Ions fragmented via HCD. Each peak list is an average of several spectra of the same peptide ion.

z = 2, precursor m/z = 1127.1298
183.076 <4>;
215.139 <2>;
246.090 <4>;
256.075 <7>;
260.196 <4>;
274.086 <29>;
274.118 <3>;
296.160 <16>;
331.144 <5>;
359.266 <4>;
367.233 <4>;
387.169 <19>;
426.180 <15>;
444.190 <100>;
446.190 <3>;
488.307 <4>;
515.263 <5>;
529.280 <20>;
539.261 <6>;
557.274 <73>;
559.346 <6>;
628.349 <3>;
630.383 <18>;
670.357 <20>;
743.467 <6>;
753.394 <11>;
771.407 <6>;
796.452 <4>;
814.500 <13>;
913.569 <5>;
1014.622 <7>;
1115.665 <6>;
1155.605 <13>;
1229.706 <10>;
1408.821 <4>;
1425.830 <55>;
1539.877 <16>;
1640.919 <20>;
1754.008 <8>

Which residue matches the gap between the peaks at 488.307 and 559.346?
The two peaks differ by 71.039; this matches alanine (A), residue mass 71.037.

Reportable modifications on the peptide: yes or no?
Yes, it has acetylation on C2.

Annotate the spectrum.
260.196 (y2), 359.266 (y3), 488.307 (y4), 559.346 (y5), 630.383 (y6), 743.467 (y7), 814.500 (y8), 913.569 (y9), 1014.622 (y10), 1115.665 (y11), 1229.706 (y12), 1425.830 (y14), 1539.877 (y15), 1640.919 (y16), 1754.008 (y17), 387.169 (b4), 1408.821 (y14-NH3)

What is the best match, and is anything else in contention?
  AC(+42.01)IGIITNPVNTTVAIAAEVLK: high, 98%

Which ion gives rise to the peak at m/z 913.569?
Ion y9 is the peak at m/z 913.569: the last 9 residues (VAIAAEVLK), charge 1+.

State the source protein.
Malate dehydrogenase (mdh, P61889), residues 112 to 133.

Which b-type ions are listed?
b4.

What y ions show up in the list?
y2, y3, y4, y5, y6, y7, y8, y9, y10, y11, y12, y14, y15, y16 and y17.